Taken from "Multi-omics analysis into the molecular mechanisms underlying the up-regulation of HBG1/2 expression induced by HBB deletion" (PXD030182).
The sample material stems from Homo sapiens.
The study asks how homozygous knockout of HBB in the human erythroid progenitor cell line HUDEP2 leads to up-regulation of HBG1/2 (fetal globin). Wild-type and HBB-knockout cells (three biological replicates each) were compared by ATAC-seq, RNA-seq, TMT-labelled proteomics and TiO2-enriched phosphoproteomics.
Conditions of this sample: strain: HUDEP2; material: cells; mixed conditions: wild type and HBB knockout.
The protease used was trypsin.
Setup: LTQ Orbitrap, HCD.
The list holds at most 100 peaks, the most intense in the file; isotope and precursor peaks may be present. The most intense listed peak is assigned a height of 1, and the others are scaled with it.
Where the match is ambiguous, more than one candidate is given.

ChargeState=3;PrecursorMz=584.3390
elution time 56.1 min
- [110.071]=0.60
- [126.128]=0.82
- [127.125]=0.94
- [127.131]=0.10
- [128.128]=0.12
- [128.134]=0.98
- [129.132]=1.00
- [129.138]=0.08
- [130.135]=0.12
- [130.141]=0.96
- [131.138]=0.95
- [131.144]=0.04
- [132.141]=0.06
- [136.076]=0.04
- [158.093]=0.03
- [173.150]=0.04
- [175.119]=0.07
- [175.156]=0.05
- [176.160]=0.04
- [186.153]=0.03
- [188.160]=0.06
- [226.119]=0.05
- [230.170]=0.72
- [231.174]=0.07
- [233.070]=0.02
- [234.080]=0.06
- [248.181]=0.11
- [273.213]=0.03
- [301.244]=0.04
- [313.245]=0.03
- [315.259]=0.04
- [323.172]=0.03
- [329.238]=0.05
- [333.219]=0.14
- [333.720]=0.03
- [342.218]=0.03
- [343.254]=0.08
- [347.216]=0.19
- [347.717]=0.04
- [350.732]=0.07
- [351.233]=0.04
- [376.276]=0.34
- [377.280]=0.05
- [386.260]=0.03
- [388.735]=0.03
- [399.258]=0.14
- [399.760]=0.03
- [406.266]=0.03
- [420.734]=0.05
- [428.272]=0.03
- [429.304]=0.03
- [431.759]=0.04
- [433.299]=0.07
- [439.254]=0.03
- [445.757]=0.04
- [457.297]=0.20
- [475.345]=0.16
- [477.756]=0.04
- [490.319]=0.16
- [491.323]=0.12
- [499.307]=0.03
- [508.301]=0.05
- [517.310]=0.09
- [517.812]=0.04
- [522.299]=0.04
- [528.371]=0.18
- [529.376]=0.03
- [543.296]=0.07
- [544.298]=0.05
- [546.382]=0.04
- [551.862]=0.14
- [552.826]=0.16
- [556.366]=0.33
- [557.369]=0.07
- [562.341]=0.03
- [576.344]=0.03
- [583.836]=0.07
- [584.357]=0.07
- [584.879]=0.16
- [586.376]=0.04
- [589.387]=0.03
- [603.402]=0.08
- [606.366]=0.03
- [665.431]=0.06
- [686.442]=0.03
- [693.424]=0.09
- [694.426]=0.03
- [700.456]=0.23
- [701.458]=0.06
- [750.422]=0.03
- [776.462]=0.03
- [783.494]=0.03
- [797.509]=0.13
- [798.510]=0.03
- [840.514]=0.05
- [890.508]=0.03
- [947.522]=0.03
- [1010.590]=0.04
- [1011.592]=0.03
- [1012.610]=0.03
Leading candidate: (+229.16)-LNVHM(+15.99)NPPQVK(+229.16)
Estimated confidence: 0.99
Competing matches: none in contention
Elemental formula: C72[13C]8H133N19[15N]2O20S
Calculated monoisotopic mass: 1749.9966 Da
Matched intensity: 79%
Fragment assignments: 110.071 = immonium H, 126.128 = tag reporter, 127.125 = tag reporter, 127.131 = tag reporter, 128.128 = tag reporter, 128.134 = tag reporter, 129.132 = tag reporter, 129.138 = tag reporter, 130.135 = tag reporter, 130.141 = tag reporter, 131.138 = tag reporter, 131.144 = tag reporter, 132.141 = tag reporter isotope, 226.119 = internal-PQ, 230.170 = whole tag, 231.174 = whole tag isotope, 315.259 = a1+, 323.172 = internal-PPQ, 342.218 = y4-NH3++, 343.254 = b1+, 347.216 = b4++, 347.717 = b4++ isotope, 350.732 = y4++, 351.233 = y4++ isotope, 376.276 = y1+, 377.280 = y1+ isotope, 399.258 = y5++, 399.760 = y5++ isotope, 420.734 = b5++, 429.304 = a2+, 457.297 = b2+, 475.345 = y2+, 477.756 = b6++, 528.371 = a3+, 529.376 = a3+ isotope, 556.366 = b3+, 557.369 = b3+ isotope, 586.376 = y3-NH3+, 603.402 = y3+, 665.431 = a4+, 693.424 = b4+, 694.426 = b4+ isotope, 700.456 = y4+, 701.458 = y4+ isotope, 776.462 = b5-CH4SO+, 797.509 = y5+, 798.510 = y5+ isotope, 890.508 = b6-CH4SO+